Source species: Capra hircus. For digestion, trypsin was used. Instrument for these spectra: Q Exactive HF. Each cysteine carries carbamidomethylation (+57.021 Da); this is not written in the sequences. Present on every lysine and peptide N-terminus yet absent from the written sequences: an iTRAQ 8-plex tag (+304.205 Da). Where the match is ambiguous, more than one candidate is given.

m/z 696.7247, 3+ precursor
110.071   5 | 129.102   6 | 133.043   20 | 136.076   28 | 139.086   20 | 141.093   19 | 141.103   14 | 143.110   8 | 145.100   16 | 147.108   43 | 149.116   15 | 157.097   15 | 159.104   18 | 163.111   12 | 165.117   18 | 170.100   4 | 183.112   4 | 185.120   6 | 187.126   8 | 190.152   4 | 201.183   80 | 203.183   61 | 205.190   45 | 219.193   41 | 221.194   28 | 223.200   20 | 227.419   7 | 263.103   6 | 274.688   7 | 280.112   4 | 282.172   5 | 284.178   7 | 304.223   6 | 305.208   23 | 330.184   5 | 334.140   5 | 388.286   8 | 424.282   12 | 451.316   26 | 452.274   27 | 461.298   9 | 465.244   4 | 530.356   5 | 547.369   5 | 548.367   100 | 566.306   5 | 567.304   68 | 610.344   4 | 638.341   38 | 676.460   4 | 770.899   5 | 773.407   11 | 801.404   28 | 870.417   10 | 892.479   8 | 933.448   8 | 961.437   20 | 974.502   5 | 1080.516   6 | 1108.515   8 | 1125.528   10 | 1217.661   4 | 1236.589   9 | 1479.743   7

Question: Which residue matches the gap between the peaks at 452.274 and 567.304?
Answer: Gap: 115.030 | Match: aspartate (D) | Residue mass: 115.027

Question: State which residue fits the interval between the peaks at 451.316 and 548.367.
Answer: The separation is 97.051, consistent with proline (P) at residue mass 97.053.

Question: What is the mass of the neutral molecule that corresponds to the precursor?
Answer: In daltons, 2087.152, from (m/z − 1.00728) × 3.

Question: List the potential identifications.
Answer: FDAYCFKPK
How sure: near certain
Close rivals: none

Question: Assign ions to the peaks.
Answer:
133.043 Imm-C(cam)
136.076 Imm-Y
274.688 y2++
305.208 intact tag
424.282 a1
451.316 y1
452.274 b1
530.356 y2-H2O
548.367 y2
567.304 b2
610.344 a3
638.341 b3
770.899 b7++
773.407 a4
801.404 b4
961.437 b5

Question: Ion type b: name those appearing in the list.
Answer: b1, b2, b3, b4, b5 and b7.

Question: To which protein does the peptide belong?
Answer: Versican core protein (VCAN, A0A452G645), residues 342 to 350.

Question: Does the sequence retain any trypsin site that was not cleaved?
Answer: Zero.

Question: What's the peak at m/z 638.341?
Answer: Peak m/z 638.341 -> b3: the first 3 residues (FDA), charge 1+.